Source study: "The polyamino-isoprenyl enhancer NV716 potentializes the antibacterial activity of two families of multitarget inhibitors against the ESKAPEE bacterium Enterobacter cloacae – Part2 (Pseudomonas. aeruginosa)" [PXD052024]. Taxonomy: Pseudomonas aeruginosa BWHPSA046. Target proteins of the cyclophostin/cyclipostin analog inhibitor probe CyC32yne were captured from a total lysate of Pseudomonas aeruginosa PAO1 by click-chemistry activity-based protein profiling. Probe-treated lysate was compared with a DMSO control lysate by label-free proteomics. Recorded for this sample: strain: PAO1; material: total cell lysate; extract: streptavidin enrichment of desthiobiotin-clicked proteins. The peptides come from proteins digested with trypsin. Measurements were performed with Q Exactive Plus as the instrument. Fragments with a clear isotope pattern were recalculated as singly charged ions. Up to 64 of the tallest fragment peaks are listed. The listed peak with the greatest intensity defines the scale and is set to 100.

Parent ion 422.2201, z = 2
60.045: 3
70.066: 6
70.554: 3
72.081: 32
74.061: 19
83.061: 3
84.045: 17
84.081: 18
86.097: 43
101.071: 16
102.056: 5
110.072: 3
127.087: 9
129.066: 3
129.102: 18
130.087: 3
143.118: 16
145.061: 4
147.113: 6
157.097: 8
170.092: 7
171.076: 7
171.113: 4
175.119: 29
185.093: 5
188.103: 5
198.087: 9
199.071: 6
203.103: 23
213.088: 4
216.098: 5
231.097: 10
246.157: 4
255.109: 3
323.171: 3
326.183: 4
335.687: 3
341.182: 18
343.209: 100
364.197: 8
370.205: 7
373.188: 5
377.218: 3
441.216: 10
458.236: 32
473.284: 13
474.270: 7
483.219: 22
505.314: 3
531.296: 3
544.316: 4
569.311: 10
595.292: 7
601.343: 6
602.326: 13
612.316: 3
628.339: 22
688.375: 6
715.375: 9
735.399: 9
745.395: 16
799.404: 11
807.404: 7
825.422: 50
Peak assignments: 175.12 = y1, 246.16 = y2, 343.21 = y3, 458.24 = y4, 628.34 = y6, 715.38 = y7, 216.10 = b2, 326.18 = y3-NH3, 198.09 = b2-H2O, 199.07 = b2-NH3, 255.11 = b3-H2O, 483.22 = b5-H2O, 101.07 = a1, 188.10 = a2, 143.12 = int. GI-CO, 145.06 = int. SG, 171.11 = int. GI, 185.09 = int. DP-CO, 213.09 = int. DP, 60.05 = immonium S, 70.07 = immonium P, 84.05 = immonium Q-NH3, 86.10 = immonium L/I
Candidate: QSGIDPAR
Certainty: 99%
Other possibilities: none found
Modified residues: none
Chemical formula: C34H58N12O13
Calculated monoisotopic mass: 842.4246 Da
Mass error: +1.2 ppm
Matched intensity: 48%
Cleavages seen: 6 of 7
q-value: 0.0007
Protein match: AAA+ ATPase ClpV1 (clpV1, Q9I742)
Location: 59-66
Organism: Pseudomonas aeruginosa
Measured neutral mass: 842.426 Da